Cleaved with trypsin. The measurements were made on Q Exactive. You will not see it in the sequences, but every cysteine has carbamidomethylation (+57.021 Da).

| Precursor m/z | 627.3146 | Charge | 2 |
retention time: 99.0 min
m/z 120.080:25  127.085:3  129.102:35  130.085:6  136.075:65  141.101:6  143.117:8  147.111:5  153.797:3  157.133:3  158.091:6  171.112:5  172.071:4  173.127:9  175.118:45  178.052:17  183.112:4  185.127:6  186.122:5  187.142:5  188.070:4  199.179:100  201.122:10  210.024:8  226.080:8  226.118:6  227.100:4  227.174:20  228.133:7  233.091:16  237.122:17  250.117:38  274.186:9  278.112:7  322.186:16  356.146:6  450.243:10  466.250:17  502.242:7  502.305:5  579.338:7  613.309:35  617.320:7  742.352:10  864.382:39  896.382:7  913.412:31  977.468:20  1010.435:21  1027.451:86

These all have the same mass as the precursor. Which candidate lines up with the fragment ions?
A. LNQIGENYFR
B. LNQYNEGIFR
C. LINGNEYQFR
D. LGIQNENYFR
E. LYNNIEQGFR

C (LINGNEYQFR). How many b and y ions does each candidate match? 3 for A, 3 for B, 8 for C, 3 for D and 3 for E.

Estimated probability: 99%
Peak identities: 199.179: a2; 1027.451: y8; 136.075: immonium Y; 175.118: y1; 613.309: y4; 913.412: y7; 120.080: immonium F; 1010.435: y8-NH3; 227.174: b2; 322.186: y2; 742.352: y5; 450.243: y3; 228.133: internal-IN; 896.382: y7-NH3; 158.091: y1-NH3; 172.071: internal-NG